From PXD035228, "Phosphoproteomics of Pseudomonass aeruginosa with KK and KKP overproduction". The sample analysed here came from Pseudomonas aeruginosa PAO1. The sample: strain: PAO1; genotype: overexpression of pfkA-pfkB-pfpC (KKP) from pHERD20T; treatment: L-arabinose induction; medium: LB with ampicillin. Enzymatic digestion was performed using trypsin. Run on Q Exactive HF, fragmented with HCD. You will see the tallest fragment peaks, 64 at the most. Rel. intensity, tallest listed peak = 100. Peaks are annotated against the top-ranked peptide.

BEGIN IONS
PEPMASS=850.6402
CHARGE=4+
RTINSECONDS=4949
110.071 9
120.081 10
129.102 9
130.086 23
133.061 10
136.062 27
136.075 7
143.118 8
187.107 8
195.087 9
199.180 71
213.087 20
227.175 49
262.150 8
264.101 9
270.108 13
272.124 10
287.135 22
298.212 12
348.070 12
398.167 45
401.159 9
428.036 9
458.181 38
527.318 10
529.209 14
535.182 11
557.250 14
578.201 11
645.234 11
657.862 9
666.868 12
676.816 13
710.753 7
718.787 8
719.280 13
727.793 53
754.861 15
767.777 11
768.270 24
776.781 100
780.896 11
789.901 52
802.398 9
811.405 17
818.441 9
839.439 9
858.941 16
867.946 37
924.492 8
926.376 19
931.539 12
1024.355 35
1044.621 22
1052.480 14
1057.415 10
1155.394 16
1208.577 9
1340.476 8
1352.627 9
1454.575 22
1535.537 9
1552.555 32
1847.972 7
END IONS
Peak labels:
| m/z | ion |
|---|---|
| 133.061 | y1 |
| 264.101 | y2 |
| 401.159 | y3 |
| 458.181 | y4 |
| 557.250 | y5 |
| 1024.355 | y9 |
| 1155.394 | y10 |
| 578.201 | y10^2+ |
| 1340.476 | y12 |
| 1552.555 | y14 |
| 776.781 | y14^2+ |
| 227.175 | b2 |
| 298.212 | b3 |
| 527.318 | b5 |
| 931.539 | b9 |
| 1044.621 | b10 |
| 666.868 | b14^2+ |
| 789.901 | b16^2+ |
| 839.439 | b17^2+ |
| 867.946 | b18^2+ |
| 1847.972 | b19 |
| 924.492 | b19^2+ |
| 926.376 | y9-H3PO4 |
| 1057.415 | y10-H3PO4 |
| 529.209 | y10-H3PO4^2+ |
| 1454.575 | y14-H3PO4 |
| 1535.537 | y14-NH3 |
| 727.793 | y14-H3PO4^2+ |
| 767.777 | y14-H2O^2+ |
| 768.270 | y14-NH3^2+ |
| 657.862 | b14-H2O^2+ |
| 780.896 | b16-H2O^2+ |
| 858.941 | b18-H2O^2+ |
| 1208.577 | b25-NH3^2+ |
| 199.180 | a2 |
| 195.087 | HG internal |
| 213.087 | PD internal |
| 270.108 | PDG internal |
| 272.124 | DVG internal |
| 398.167 | PDGQ internal |
| 110.071 | imm(H) |
Sequences that fit:
1) LLATQPHGLISGSGMDVGLPDGQMGNS[Phospho]EVGHMN, almost certain, 99%
Modifications: phosphorylation on S27; Intensity explained: 76%; Cleavages seen: 18 of 32; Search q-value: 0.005; Protein: 2,3-bisphosphoglycerate-independent phosphoglycerate mutase (gpmI, Q9HU53); Species: Pseudomonas aeruginosa; Measured neutral mass: 3398.532 Da; Specificity: one end was not made by the enzyme; Order not shown by the fragments: T4-Q5, P6-L9, S11-G14, M15-D16, P20-D21, G22-Q23, G25-E28